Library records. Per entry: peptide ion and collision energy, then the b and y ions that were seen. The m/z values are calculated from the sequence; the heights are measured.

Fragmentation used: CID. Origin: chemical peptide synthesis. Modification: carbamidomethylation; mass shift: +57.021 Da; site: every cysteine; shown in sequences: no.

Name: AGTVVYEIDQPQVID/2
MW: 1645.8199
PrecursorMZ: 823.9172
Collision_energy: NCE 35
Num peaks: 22
247.129 5 y2
329.182 2 b4
346.197 2 y3
428.250 7 b5
474.256 1 y4
571.309 86 y5
591.314 9 b6
699.367 14 y6
720.356 18 b7
814.394 13 y7
833.440 12 b8
927.478 22 y8
948.467 17 b9
1056.521 14 y9
1076.526 100 b10
1173.579 1 b11
1219.584 11 y10
1301.637 12 b12
1318.652 4 y11
1400.706 48 b13
1417.721 1 y12
1513.790 1 b14

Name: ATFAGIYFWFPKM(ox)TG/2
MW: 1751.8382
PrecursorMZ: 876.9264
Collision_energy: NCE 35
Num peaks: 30
320.160 1 b3
324.122 4 y3
391.198 3 b4
448.219 2 b5
452.217 7 y4
515.247 2 y8^2+
549.270 100 y5
561.303 10 b6
653.320 1 y10^2+
696.339 67 y6
715.369 22 b12^2+
717.350 4 y12^2+
724.366 10 b7
788.886 11 b13^2+
790.884 11 y13^2+
839.410 23 b14^2+
841.408 3 y14^2+
871.435 1 b8
882.418 4 y7
1029.486 30 y8
1057.514 32 b9
1192.550 40 y9
1204.583 64 b10
1301.635 4 b11
1305.634 3 y10
1362.655 12 y11
1429.730 8 b12
1433.692 3 y12
1576.766 2 b13
1580.761 1 y13

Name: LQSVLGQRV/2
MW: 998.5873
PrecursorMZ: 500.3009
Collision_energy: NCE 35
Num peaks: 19
230.137 1 y4^2+
242.150 45 b2
274.187 7 y2
286.679 1 y5^2+
329.182 8 b3
379.730 1 y7^2+
402.246 5 y3
428.250 10 b4
441.761 29 b8^2+
443.759 7 y8^2+
459.267 53 y4
541.334 10 b5
572.352 43 y5
598.356 2 b6
671.420 15 y6
726.414 3 b7
758.452 100 y7
882.516 1 b8
886.510 1 y8

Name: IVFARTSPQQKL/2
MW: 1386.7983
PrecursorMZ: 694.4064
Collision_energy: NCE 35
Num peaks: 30
213.160 5 b2
260.197 14 y2
360.228 3 b3
388.227 5 b7^2+
388.255 5 y3
401.227 1 y7^2+
431.265 1 b4
436.753 1 b8^2+
479.277 1 y8^2+
500.782 3 b9^2+
514.796 7 y9^2+
516.314 2 y4
564.812 14 b10^2+
587.366 19 b5
588.330 59 y10^2+
613.367 44 y5
628.859 13 b11^2+
637.864 73 y11^2+
688.414 5 b6
700.399 2 y6
775.446 100 b7
801.446 8 y7
872.499 2 b8
957.548 8 y8
1000.557 66 b9
1028.585 15 y9
1128.616 95 b10
1175.653 27 y10
1256.711 1 b11
1274.722 1 y11

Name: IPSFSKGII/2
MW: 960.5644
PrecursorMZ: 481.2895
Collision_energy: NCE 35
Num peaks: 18
211.144 6 b2
245.186 1 y2
298.176 1 b3
302.207 1 y3
359.200 1 b7^2+
376.221 2 y7^2+
415.742 9 b8^2+
424.747 100 y8^2+
430.302 1 y4
445.245 1 b4
517.334 4 y5
532.277 1 b5
660.372 1 b6
664.403 3 y6
717.393 2 b7
751.435 17 y7
830.477 6 b8
848.488 7 y8

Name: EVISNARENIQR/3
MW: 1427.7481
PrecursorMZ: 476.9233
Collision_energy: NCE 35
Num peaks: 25
175.119 3 y1
208.634 1 y3^2+
229.118 3 b2
265.656 2 y4^2+
303.178 9 y2
330.177 1 y5^2+
342.202 1 b3
408.228 23 y6^2+
416.262 4 y3
429.234 1 b4
443.746 77 y7^2+
500.768 19 y8^2+
507.254 6 b9^2+
530.305 3 y4
544.284 100 y9^2+
563.796 1 b10^2+
600.826 29 y10^2+
614.314 1 b6
627.826 1 b11^2+
650.360 1 y11^2+
659.347 4 y5
770.416 1 b7
815.448 1 y6
899.458 1 b8
1013.501 1 b9

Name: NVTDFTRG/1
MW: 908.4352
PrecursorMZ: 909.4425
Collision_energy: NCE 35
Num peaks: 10
315.166 1 b3
333.188 3 y3
430.193 4 b4
480.257 100 y4
577.262 7 b5
595.283 8 y5
678.309 5 b6
696.331 4 y6
795.400 4 y7
834.410 26 b7

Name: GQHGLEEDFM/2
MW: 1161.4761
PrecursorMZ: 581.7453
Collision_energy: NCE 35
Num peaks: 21
186.087 1 b2
247.130 1 b5^2+
297.127 16 y2
323.146 1 b3
376.172 1 b7^2+
380.168 1 b4
412.154 6 y3
433.686 5 b8^2+
489.205 9 y8^2+
493.252 35 b5
507.220 100 b9^2+
541.196 10 y4
553.235 5 y9^2+
622.294 14 b6
670.239 4 y5
751.337 17 b7
783.323 1 y6
840.344 2 y7
866.364 33 b8
977.403 1 y8
1013.432 51 b9

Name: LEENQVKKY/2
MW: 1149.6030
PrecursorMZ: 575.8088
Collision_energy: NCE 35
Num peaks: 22
182.081 6 y1
243.134 55 b2
269.173 1 y4^2+
310.176 62 y2
333.203 1 y5^2+
372.177 20 b3
390.224 8 y6^2+
421.224 2 b7^2+
438.271 45 y3
454.745 100 y7^2+
485.272 51 b8^2+
486.219 10 b4
519.267 52 y8^2+
537.340 21 y4
614.278 15 b5
665.398 7 y5
713.346 49 b6
779.441 44 y6
841.441 27 b7
908.484 59 y7
969.536 16 b8
1037.526 7 y8

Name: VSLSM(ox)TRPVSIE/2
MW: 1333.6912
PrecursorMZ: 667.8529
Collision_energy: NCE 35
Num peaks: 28
261.145 13 y2
300.192 1 b3
348.177 12 y3
387.224 3 b4
396.208 1 b7^2+
444.734 1 b8^2+
447.245 1 y4
474.745 1 y8^2+
494.268 6 b9^2+
518.261 4 y9^2+
534.259 5 b5
537.784 16 b10^2+
544.298 92 y5
574.803 28 y10^2+
594.326 56 b11^2+
618.319 9 y11^2+
635.307 9 b6
700.399 14 y6
791.408 100 b7
801.446 23 y7
888.461 6 b8
948.482 12 y8
987.529 52 b9
1035.514 27 y9
1074.561 24 b10
1148.598 3 y10
1187.645 7 b11
1235.630 1 y11